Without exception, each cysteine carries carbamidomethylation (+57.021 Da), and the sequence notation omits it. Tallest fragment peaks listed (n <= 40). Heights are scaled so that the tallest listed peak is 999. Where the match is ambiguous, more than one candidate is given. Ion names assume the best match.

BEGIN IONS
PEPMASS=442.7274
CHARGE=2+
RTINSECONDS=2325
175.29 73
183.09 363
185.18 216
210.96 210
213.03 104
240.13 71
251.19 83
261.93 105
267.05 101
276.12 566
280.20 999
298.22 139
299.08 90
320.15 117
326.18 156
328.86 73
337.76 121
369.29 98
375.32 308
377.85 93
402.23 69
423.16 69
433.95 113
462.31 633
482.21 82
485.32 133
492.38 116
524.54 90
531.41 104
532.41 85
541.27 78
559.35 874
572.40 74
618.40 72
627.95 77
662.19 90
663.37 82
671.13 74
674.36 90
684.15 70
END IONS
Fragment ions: 175.29 is y1; 276.12 is y2; 375.32 is y3; 462.31 is y4; 559.35 is y5; 280.20 is y5²⁺; 674.36 is y6; 337.76 is y6²⁺; 326.18 is b3; 423.16 is b4; 541.27 is y5-H2O; 328.86 is y6-H2O²⁺; 183.09 is a2; 298.22 is a3; 482.21 is a5; 433.95 is parent-H2O²⁺
Plausible peptides:
  (-17.03)-QVDPSVTR (very strong)
PTMs: cyclisation to pyroglutamate on the N-terminus
Chemical formula: C37H61N11O14
Error: +0.3 ppm
Intensity explained: 66%
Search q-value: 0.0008

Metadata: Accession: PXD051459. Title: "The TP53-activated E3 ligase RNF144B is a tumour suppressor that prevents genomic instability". The sample comes from Mus musculus. Recorded for this sample: material: oncogene-expressing (E1A, HRas G12V) mouse embryonic fibroblasts; genotype: control shRNA (Renilla); medium: DMEM with 10% FBS. Enzyme used for proteolysis: trypsin. Spectra from Orbitrap Eclipse, fragmentation method HCD. Fragments were measured at unit resolution, so match them within 0.5 m/z.